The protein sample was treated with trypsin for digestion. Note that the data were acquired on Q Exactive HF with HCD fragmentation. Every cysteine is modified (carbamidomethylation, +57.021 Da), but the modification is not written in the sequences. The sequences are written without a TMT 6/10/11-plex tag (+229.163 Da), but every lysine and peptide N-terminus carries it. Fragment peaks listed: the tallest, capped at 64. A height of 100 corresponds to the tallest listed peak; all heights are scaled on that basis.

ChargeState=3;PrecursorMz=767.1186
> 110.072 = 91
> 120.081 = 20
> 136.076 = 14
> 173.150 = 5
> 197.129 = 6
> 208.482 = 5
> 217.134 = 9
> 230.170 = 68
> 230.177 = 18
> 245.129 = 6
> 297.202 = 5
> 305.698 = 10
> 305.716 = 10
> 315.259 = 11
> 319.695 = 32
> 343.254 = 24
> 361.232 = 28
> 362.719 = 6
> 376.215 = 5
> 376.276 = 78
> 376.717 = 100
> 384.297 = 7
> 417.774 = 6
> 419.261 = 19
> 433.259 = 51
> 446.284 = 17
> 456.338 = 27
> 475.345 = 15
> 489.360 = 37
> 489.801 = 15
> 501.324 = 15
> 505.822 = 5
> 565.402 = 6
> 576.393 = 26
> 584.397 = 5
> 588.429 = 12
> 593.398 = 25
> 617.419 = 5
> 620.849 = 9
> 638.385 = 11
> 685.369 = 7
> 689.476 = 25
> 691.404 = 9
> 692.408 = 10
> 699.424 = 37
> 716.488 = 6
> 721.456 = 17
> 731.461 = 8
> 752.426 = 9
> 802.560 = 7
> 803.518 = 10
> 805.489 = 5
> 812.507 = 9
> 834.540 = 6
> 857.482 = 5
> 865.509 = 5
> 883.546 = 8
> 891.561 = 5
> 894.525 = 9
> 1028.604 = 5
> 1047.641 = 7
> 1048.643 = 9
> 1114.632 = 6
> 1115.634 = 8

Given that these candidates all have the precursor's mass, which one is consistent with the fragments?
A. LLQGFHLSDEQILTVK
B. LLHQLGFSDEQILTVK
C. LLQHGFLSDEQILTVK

Answer B: LLHQLGFSDEQILTVK. Count the b and y ions that match: 10 for A, 17 for B and 12 for C.

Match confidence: 0.99
Marked peaks:
y(1): 376.276
y(2): 475.345
y(3): 576.393
y(4): 689.476
y(5): 802.560
b(1): 343.254
b(2): 456.338
b(3): 593.398
b(3)++: 297.202
b(4): 721.456
b(4)++: 361.232
b(5): 834.540
b(5)++: 417.774
b(6): 891.561
b(6)++: 446.284
b(9)++: 620.849
b(10)++: 685.369
a(1): 315.259
a(3): 565.402
immonium H: 110.072
immonium F: 120.081
tag ion: 230.170